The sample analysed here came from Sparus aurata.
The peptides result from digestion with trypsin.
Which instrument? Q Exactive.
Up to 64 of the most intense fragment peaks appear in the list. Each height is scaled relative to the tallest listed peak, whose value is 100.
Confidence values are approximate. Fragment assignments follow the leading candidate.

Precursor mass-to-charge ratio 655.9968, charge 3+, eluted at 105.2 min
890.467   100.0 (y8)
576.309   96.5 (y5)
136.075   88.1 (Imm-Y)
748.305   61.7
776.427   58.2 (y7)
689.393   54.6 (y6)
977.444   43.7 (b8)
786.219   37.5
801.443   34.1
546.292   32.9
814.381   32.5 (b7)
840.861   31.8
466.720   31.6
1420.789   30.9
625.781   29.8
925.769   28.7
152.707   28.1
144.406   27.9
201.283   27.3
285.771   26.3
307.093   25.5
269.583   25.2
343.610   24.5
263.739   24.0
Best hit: STNHIFNYVNSISNSLR
Confidence in the match: 0.90
Modifications: none | Monoisotopic mass: 1964.9704 Da | Precursor error: -0.9 ppm | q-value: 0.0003 | Protein: Fibrinogen beta chain (fgb, A0A671UJ46) | Neutral mass: 1964.969 Da